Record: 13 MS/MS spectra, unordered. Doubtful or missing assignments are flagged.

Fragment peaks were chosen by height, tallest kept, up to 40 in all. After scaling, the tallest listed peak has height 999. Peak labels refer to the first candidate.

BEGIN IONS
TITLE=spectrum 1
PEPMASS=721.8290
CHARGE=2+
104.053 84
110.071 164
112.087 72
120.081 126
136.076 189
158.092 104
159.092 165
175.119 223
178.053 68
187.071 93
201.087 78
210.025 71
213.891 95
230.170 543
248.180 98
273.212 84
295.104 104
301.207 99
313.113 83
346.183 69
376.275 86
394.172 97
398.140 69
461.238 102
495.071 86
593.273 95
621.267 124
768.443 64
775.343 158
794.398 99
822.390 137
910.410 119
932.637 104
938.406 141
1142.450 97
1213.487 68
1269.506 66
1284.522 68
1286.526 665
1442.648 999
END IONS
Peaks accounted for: prec = 1442.65, tag ion = 230.17, y1 = 175.12, Imm-Y = 136.08, Imm-W = 159.09, b5 = 775.34, b6 = 938.41, y7 = 822.39, b3 = 621.27, a6 = 910.41, y1-NH3 = 158.09, b2 = 461.24, b1 = 301.21, y9 = 1142.45, a3 = 593.27, a1 = 273.21, Imm-R-NH3 = 112.09
Suggested sequence: [TMT6plex]-AC[Carbamidomethyl]C[Carbamidomethyl]PGYWGSR [high]
Order not fixed by the main ion series: P4-G5, W7-S9

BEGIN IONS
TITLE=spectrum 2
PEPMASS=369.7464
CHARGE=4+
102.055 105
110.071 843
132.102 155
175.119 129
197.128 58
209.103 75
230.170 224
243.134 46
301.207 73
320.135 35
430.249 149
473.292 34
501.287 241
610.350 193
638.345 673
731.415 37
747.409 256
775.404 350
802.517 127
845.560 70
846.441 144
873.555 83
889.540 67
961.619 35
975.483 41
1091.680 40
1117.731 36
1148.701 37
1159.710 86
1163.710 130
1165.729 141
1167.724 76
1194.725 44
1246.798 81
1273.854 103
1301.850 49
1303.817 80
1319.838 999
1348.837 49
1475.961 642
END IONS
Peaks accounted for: prec = 1475.96, tag ion = 230.17, y1 = 175.12, b4 = 802.52, a7 = 1273.85, b5 = 873.56, a5 = 845.56, y7 = 889.54, b7 = 1301.85
Suggested sequence: [TMT6plex]-K[TMT6plex]SAGAAK[TMT6plex]R [fairly high]
Order not fixed by the main ion series: S2-G4, A6-K7

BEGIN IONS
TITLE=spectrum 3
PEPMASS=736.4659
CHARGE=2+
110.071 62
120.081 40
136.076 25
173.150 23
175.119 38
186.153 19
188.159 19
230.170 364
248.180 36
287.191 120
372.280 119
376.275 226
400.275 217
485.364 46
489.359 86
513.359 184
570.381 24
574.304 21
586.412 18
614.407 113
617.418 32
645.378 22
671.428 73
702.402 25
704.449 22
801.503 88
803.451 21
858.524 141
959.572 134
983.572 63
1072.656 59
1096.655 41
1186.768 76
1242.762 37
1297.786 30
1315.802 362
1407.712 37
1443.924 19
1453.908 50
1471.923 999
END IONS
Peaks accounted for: prec = 1471.92, tag ion = 230.17, y1 = 376.28, b2 = 400.28, b3 = 513.36, y6 = 858.52, y7 = 959.57, b1 = 287.19, a2 = 372.28, b4 = 614.41, y5 = 801.50, y2 = 489.36, b5 = 671.43, b8 = 983.57, y8 = 1072.66, a3 = 485.36, b9 = 1096.66, y3 = 617.42, y4 = 704.45, a4 = 586.41
Suggested sequence: [TMT6plex]-GLLTGPSQLK[TMT6plex] [high]
Order not fixed by the main ion series: none

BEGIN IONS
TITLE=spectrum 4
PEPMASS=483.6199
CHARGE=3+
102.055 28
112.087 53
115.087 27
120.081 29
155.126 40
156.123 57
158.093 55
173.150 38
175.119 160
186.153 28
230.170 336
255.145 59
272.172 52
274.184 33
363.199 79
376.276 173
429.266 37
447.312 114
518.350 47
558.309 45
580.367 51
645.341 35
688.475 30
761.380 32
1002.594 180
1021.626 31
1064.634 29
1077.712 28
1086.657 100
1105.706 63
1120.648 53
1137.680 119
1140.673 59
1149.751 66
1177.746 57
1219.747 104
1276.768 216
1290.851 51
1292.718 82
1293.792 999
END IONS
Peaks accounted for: tag ion = 230.17, y1 = 175.12, b6 = 1086.66, y3 = 363.20, y1-NH3 = 158.09, Imm-R-NH3 = 112.09, y7 = 761.38, b2 = 688.48
Suggested sequence: [TMT6plex]-TK[TMT6plex]PSVDSTR [fairly high]
Order not fixed by the main ion series: T1-K2, P3-D6, S7-T8

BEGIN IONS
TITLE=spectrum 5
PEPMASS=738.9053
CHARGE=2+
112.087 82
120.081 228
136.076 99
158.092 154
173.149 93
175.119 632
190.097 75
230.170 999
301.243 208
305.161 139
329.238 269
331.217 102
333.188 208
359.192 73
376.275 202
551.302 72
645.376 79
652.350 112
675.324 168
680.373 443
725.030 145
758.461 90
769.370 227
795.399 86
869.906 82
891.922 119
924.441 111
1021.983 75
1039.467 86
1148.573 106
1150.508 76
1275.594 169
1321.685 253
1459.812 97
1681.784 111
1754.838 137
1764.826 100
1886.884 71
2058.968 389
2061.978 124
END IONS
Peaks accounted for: tag ion = 230.17, y1 = 175.12, b1 = 329.24, a1 = 301.24, y1-NH3 = 158.09, y11 = 1148.57, b6 = 758.46, Imm-R-NH3 = 112.09, b5 = 645.38
Suggested sequence: [TMT6plex]-VSTGALMTPNTR [fairly high]
Order not fixed by the main ion series: S2-A5, M7-T11

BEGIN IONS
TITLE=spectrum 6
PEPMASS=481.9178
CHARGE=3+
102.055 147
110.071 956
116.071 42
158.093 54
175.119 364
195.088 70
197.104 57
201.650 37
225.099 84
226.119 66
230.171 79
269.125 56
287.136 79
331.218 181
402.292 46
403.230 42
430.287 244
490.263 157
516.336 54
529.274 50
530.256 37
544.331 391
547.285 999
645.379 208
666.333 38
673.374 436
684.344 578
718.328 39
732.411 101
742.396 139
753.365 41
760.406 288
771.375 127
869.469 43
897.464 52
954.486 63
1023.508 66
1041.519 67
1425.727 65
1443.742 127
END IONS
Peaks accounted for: y5 = 547.29, Imm-H = 110.07, y6 = 684.34, b4 = 673.37, b3 = 544.33, y1 = 175.12, b5 = 760.41, b2 = 430.29, a4 = 645.38, b1 = 331.22, y4 = 490.26, Imm-E = 102.06, b5-H2O = 742.40, prec = 1443.74, y7 = 771.38, a5 = 732.41, int(SH) = 225.10, tag ion = 230.17, y2-NH3 = 287.14, int(HG) = 195.09, b8 = 1041.52, b8-H2O = 1023.51, b7 = 954.49, int(SH-CO) = 197.10, a3 = 516.34, y1-NH3 = 158.09, b6 = 897.46, y5-H2O = 529.27, a2 = 402.29, a6 = 869.47, y3 = 403.23, y7-H2O = 753.37, y6-H2O = 666.33, y5-NH3 = 530.26
Suggested sequence: [TMT6plex]-TVNESHGSVER [high]
Order not fixed by the main ion series: V9-E10

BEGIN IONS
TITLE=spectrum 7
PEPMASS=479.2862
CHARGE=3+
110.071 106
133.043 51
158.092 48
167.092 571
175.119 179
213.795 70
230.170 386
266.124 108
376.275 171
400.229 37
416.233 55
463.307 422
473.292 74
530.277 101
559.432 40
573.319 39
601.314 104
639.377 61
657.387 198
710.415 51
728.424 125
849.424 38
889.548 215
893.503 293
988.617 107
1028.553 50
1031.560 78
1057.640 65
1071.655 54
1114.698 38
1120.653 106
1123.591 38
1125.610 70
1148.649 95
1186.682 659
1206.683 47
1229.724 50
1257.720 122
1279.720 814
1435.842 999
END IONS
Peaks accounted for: prec = 1435.84, tag ion = 230.17, b4 = 889.55, y1 = 175.12, b5 = 988.62, a6 = 1120.65, y4-NH3 = 530.28, b6 = 1148.65, Imm-C(cam) = 133.04, y1-NH3 = 158.09, a1 = 559.43, y7 = 849.42
Suggested sequence: [TMT6plex]-K[TMT6plex]TSNVC[Carbamidomethyl]IR [fairly high]
Order not fixed by the main ion series: T2-N4

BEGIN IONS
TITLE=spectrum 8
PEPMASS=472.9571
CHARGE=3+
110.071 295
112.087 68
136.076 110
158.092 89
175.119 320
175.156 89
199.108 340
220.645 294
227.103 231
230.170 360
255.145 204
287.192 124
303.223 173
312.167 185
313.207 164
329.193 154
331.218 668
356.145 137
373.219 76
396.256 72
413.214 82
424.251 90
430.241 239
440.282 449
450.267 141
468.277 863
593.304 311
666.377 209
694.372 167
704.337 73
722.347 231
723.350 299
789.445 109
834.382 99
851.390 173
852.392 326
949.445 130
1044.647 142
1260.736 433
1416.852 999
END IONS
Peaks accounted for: prec = 1416.85, tag ion = 230.17, y1 = 175.12, b5 = 1044.65, y1-NH3 = 158.09, y3 = 373.22, Imm-R-NH3 = 112.09
Suggested sequence: [TMT6plex]-VTK[TMT6plex]QEPTR [low]

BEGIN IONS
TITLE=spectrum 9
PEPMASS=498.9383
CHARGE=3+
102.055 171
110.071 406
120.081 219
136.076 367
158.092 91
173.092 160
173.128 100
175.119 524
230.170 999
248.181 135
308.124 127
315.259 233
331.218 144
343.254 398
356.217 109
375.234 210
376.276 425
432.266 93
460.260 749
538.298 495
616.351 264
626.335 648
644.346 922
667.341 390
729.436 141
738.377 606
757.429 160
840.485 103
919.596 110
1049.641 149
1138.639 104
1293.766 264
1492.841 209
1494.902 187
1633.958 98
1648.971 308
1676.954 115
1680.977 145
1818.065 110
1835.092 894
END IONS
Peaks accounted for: tag ion = 230.17, b4 = 644.35, b2 = 460.26, b4-H2O = 626.34, y6 = 738.38, y1 = 175.12, y4 = 538.30, y5 = 667.34, Imm-Y = 136.08, a4 = 616.35, y3 = 375.23, Imm-E = 102.06, b5 = 757.43, b1 = 331.22, a5 = 729.44, a2 = 432.27, y1-NH3 = 158.09
Suggested sequence: [TMT6plex]-TEPSIAEYTVR [high]
Order not fixed by the main ion series: P3-S4, T9-V10

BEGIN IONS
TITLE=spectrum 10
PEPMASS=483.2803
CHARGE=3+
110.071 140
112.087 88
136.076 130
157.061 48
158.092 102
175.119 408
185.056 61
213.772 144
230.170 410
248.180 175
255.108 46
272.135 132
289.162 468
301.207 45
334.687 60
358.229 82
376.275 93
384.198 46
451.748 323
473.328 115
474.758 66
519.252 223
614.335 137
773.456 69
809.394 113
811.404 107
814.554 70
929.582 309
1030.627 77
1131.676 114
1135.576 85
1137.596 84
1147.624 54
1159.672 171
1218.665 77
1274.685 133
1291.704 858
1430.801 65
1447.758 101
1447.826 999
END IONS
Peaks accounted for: prec = 1447.83, y2 = 289.16, tag ion = 230.17, y1 = 175.12, b5 = 929.58, y4 = 519.25, b7 = 1159.67, y2-NH3 = 272.14, a7 = 1131.68, y1-NH3 = 158.09, Imm-R-NH3 = 112.09, b2 = 358.23, b6 = 1030.63, b4 = 814.55, y8 = 1147.62, b1 = 301.21
Suggested sequence: [TMT6plex]-AGVK[TMT6plex]DTENR [high]
Order not fixed by the main ion series: V3-K4

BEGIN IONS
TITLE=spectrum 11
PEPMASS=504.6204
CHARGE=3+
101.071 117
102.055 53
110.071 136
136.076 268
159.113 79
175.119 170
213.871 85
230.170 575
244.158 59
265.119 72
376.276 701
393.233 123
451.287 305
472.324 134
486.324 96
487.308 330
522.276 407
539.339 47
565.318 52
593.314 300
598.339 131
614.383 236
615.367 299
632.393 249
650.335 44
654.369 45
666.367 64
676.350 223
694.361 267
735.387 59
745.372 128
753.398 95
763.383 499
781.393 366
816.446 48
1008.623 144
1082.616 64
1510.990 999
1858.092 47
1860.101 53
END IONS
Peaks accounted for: y1 = 376.28, tag ion = 230.17, b5-H2O = 763.38, b2 = 522.28, b5 = 781.39, y2-NH3 = 487.31, b3 = 593.31, y3-NH3 = 615.37, Imm-Y = 136.08, b4 = 694.36, y3 = 632.39, y3-H2O = 614.38, b4-H2O = 676.35, b1 = 393.23, Imm-Q = 101.07, y2-H2O = 486.32, a5 = 753.40, a4 = 666.37, y2-NH3++ = 244.16, Imm-E = 102.06, a3 = 565.32
Suggested sequence: [TMT6plex]-YEATSVQQK[TMT6plex] [high]
Order not fixed by the main ion series: none

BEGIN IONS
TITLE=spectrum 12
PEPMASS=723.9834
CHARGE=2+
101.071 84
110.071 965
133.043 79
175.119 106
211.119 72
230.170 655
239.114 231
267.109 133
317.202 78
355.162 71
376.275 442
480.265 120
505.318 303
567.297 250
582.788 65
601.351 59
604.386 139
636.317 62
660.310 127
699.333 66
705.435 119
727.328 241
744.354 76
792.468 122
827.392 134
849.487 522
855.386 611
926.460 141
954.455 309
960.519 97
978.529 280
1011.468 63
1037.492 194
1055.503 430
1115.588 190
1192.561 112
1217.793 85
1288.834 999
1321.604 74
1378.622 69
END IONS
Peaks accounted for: tag ion = 230.17, y1 = 376.28, Imm-Q = 101.07, b4 = 601.35
Suggested sequence: [TMT6plex]-TAAQLK[TMT6plex]K[TMT6plex] [fairly high]
Order not fixed by the main ion series: T1-Q4, L5-K6

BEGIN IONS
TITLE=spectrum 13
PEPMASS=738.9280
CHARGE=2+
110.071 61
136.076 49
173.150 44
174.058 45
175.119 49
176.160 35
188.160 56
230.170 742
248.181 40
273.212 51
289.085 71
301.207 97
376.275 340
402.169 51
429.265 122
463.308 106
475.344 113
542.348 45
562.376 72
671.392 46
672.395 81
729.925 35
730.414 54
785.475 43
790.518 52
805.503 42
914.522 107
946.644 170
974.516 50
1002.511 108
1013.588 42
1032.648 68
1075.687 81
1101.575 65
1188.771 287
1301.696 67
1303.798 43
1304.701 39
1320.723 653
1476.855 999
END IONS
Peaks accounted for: prec = 1476.86, tag ion = 230.17, y1 = 376.28, y6 = 1188.77, y4 = 946.64, y2 = 475.34, b6 = 1002.51, y5 = 1075.69, b2 = 289.09, b7 = 1101.58, prec-NH3++ = 730.41, b3 = 402.17, a6 = 974.52, b1 = 174.06, y7 = 1303.80, prec-H2O++ = 729.93
Suggested sequence: [Acetyl]-MDLENK[TMT6plex]VK[TMT6plex] [high]
Order not fixed by the main ion series: N5-K6

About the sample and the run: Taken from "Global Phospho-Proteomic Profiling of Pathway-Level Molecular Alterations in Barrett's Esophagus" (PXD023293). Sample from Homo sapiens. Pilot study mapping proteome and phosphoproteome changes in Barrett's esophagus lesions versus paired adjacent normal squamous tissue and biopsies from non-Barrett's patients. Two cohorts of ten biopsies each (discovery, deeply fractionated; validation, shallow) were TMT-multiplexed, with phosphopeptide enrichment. The proteins underwent trypsin digestion. The spectra were recorded on Q Exactive HF-X. Fragment peaks have been charge-reduced to 1+ wherever their charge could be determined.